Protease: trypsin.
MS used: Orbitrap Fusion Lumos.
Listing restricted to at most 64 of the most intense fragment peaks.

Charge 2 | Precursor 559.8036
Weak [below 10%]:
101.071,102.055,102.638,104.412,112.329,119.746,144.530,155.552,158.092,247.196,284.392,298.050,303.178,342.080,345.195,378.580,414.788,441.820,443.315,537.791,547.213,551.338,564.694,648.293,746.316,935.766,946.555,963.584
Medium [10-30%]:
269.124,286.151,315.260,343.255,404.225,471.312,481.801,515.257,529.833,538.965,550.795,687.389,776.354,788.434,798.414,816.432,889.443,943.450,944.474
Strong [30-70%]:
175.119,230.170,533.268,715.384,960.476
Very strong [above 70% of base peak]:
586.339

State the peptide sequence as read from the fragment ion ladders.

The precursor is at m/z 559.8036, its charge is 2+, and its neutral mass is 1117.593 Da.

y ladder (C-terminus first), start = water + proton (19.018):
y1 175.119: +156.101 = R
y2 303.178: +128.059 = Q
y3 404.225: +101.047 = T
y4 533.268: +129.043 = E
y5 648.293: +115.025 = D
y6 776.354: +128.061 = Q
Step from the last y ion to MH+: 342.25 = L/I with the terminal +229.16

With a proton (1.007) as the starting point, the b ladder from the N-terminus reads:
b1 343.255: +342.248 = L/I with the terminal +229.16
b2 471.312: +128.057 = Q
b3 586.339: +115.027 = D
b4 715.384: +129.045 = E
b5 816.432: +101.048 = T
From the last b ion to the whole peptide (MH+ - H2O): 284.16 = tentatively Q + R, order unknown

(+229.16)-LQDETQR matches; calculated mass 1117.593 Da. The ladders do not distinguish L from I.

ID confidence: 0.99
Assigned peaks: 101.071 [immonium Q], 102.055 [immonium E], 158.092 [y1-NH3], 175.119 [y1], 230.170 [whole tag], 286.151 [y2-NH3], 303.178 [y2], 315.260 [a1], 343.255 [b1], 404.225 [y3], 443.315 [a2], 471.312 [b2], 515.257 [y4-H2O], 533.268 [y4], 550.795 [p-H2O^2+], 586.339 [b3], 648.293 [y5], 687.389 [a4], 715.384 [b4], 776.354 [y6], 788.434 [a5], 798.414 [b5-H2O], 816.432 [b5]